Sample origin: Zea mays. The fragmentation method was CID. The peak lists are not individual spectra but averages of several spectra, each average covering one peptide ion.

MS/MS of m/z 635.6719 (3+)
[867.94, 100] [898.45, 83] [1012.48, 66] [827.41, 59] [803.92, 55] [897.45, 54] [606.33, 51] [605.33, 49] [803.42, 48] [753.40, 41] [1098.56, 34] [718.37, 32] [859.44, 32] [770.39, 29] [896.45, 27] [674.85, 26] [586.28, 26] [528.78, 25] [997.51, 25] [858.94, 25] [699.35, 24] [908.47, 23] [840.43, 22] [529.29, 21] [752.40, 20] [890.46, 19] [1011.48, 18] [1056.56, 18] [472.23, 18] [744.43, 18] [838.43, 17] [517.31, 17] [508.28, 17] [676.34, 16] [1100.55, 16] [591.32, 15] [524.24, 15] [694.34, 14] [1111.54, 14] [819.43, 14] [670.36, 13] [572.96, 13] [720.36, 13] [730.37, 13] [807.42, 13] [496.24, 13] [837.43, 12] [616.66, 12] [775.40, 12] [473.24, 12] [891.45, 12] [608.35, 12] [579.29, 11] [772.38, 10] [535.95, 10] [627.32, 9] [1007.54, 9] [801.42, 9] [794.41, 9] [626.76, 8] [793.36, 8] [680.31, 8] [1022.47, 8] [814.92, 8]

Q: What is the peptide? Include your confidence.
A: GIEGLSHITVAGALNHGMK
Confidence in the match: confident, 99%

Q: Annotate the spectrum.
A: 472.23 y4, 535.95 y16³⁺, 586.28 y5, 616.66 y18³⁺, 674.85 y13²⁺, 676.34 b7-H2O, 694.34 b7, 699.35 y6, 718.37 y14²⁺, 770.39 y7, 794.41 y16-H2O²⁺, 803.42 y16²⁺, 803.92 y16²⁺ isotope, 807.42 b8, 827.41 y8, 858.94 y17-H2O²⁺, 859.44 y17-H2O²⁺ isotope, 867.94 y17²⁺, 890.46 b9-H2O, 891.45 b9-H2O isotope, 898.45 y9, 908.47 b9, 997.51 y10, 1007.54 b10, 1098.56 y11